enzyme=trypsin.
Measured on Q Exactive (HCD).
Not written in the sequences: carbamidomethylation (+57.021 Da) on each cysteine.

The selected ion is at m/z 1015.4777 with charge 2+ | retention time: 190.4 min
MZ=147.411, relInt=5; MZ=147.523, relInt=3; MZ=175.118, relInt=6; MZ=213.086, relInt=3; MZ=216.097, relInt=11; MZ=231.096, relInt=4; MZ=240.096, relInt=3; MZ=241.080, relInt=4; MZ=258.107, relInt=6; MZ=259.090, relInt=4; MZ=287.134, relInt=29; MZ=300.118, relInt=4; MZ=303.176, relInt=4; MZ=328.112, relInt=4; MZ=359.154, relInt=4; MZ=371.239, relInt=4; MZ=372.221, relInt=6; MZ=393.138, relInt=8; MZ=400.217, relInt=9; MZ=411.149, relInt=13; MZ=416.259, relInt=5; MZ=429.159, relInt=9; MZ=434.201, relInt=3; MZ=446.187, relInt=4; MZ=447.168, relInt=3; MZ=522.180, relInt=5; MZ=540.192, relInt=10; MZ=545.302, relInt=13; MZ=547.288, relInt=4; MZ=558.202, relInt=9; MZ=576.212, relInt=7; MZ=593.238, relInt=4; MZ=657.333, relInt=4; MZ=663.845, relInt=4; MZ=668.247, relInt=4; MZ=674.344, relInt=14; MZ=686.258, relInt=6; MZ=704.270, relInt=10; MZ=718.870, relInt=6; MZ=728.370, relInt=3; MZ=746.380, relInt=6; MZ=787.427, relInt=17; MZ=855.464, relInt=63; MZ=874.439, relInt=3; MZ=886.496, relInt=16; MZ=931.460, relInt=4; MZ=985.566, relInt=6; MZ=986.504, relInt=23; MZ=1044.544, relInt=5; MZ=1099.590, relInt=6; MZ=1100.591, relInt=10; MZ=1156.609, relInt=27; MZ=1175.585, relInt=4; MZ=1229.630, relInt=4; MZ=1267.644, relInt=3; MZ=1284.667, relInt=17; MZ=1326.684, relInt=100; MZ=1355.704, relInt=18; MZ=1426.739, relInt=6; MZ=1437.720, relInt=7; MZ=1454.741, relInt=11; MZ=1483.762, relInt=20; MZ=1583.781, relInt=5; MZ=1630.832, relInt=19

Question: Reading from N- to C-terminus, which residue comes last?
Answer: Arginine, R.

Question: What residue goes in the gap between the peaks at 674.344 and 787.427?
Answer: Taking the difference yields 113.083, in agreement with leucine or isoleucine (L/I), residue mass 113.084.

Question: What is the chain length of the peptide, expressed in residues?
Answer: Number of residues: 17.

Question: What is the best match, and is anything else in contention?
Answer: EESTEQPEDVVIEELQR, 0.99

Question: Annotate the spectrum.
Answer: 175.12 = y1 | 303.18 = y2 | 416.26 = y3 | 545.30 = y4 | 674.34 = y5 | 787.43 = y6 | 886.50 = y7 | 985.57 = y8 | 1100.59 = y9 | 1229.63 = y10 | 1326.68 = y11 | 663.85 = y11²⁺ | 1454.74 = y12 | 1583.78 = y13 | 259.09 = b2 | 447.17 = b4 | 576.21 = b5 | 704.27 = b6 | 1437.72 = y12-NH3 | 718.87 = y12-H2O²⁺ | 241.08 = b2-H2O | 328.11 = b3-H2O | 429.16 = b4-H2O | 558.20 = b5-H2O | 686.26 = b6-H2O | 231.10 = a2 | 240.10 = internal EQ-H2O | 258.11 = internal EQ | 359.15 = internal TEQ | 446.19 = internal STEQ
Probable second peptide in the scan: SQAIFGAAQGLMPGGVSSPVR, charge 2, m/z 1015.53; its peaks: 216.10 = b2 | 287.13 = b3 | 371.24 = y3 | 400.22 = b4 | 547.29 = b5 | 746.38 = b8 | 855.46 = y9 | 874.44 = b9 | 931.46 = b10 | 986.50 = y10 | 1044.54 = b11 | 1099.59 = y11 | 1156.61 = y12 | 1175.59 = b12 | 1284.67 = y13 | 1355.70 = y14 | 1426.74 = y15 | 1483.76 = y16 | 1630.83 = y17